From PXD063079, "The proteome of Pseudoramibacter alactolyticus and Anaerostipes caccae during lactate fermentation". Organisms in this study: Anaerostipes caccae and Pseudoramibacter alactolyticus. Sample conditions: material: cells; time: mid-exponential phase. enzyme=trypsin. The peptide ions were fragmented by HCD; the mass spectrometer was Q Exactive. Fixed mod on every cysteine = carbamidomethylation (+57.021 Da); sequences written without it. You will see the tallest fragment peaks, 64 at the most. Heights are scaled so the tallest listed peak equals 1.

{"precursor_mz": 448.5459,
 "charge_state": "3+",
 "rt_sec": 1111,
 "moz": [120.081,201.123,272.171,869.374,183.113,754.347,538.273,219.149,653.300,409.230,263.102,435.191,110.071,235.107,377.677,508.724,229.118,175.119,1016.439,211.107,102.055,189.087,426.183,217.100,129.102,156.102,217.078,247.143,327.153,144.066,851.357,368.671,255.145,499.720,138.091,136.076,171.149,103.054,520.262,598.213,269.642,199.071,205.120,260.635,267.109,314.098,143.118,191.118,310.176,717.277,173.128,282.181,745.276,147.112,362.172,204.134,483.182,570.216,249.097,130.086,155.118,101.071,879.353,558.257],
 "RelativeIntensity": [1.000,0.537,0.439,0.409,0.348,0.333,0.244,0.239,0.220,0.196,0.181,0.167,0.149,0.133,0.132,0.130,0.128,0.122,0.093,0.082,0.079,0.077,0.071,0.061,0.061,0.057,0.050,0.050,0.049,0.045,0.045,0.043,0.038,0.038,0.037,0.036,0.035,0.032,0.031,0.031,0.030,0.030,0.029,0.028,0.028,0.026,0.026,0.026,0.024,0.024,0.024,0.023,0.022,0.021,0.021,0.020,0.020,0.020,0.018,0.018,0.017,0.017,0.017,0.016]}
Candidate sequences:
* EVVFDTDEHPR, 99%
PTMs: none
Molecular formula: C58H86N16O21
Mass error: +0.4 ppm
Matched intensity: 82%
Backbone bonds with an ion: 9 of 10
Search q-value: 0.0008
Protein's organism: Pseudoramibacter alactolyticus
Order taken from the database: E1-V2
Marked peaks: 120.081 (imm F); 201.123 (a2); 272.171 (y2); 869.374 (y7); 754.347 (y6); 538.273 (y4); 219.149 (internal VF-CO); 653.300 (y5); 409.230 (y3); 263.102 (internal FD); 435.191 (y7^2+); 110.071 (imm H); 235.107 (internal FD-CO); 377.677 (y6^2+); 508.724 (y8^2+); 229.118 (b2); 175.119 (y1); 1016.439 (y8); 211.107 (b2-H2O); 102.055 (a1); 426.183 (y7-H2O^2+); 247.143 (internal VF); 327.153 (y5^2+); 851.357 (y7-H2O); 368.671 (y6-H2O^2+); 255.145 (y2-NH3); 499.720 (y8-H2O^2+); 520.262 (y4-H2O); 269.642 (y4^2+); 205.120 (y3^2+); 260.635 (y4-H2O^2+); 267.109 (internal EH); 310.176 (b3-H2O); 362.172 (internal VFD); 483.182 (internal TDEH); 249.097 (internal EH-H2O); 558.257 (y9^2+)